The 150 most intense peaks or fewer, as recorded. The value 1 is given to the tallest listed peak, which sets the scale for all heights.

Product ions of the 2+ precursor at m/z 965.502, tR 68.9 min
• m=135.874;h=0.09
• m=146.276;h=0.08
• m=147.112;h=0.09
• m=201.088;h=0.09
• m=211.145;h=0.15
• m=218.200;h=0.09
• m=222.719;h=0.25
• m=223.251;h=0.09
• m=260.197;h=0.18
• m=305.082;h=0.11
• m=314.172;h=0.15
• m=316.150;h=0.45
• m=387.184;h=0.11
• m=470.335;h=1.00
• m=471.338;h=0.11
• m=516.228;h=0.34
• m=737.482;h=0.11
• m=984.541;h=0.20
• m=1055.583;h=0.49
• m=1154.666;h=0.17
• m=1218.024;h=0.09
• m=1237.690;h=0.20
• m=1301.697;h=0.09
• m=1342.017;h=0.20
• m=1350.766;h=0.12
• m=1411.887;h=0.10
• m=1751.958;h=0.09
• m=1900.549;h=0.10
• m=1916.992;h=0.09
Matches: {"SDLAEIM(ox)VAC(cam)SGPIPLLK": "90%"}
Mods: oxidation on M7 and carbamidomethylation on C10
Monoisotopic mass: 1928.9951 Da
Explained intensity: 72%
Species: Sordaria macrospora
Residues the ladder does not order: S1-L3, C10-S11, G12-I14, P15-L16
Interpreted peaks: 147.112 (y1); 260.197 (y2); 470.335 (y4); 737.482 (y7); 984.541 (y9); 1055.583 (y10); 1154.666 (y11); 1301.697 (y12); 316.150 (b3); 387.184 (b4); 516.228 (b5); 1237.690 (y12-CH4SO); 201.088 (AE internal); 211.145 (PI internal); 314.172 (LAE internal); 471.338 (y4 isotope)

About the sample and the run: The sample comes from Sordaria macrospora. Experimental condition: genotype: wild type; medium: SWG medium. Digestion: trypsin. Instrument used: Q Exactive HF. Fragmentation used: HCD.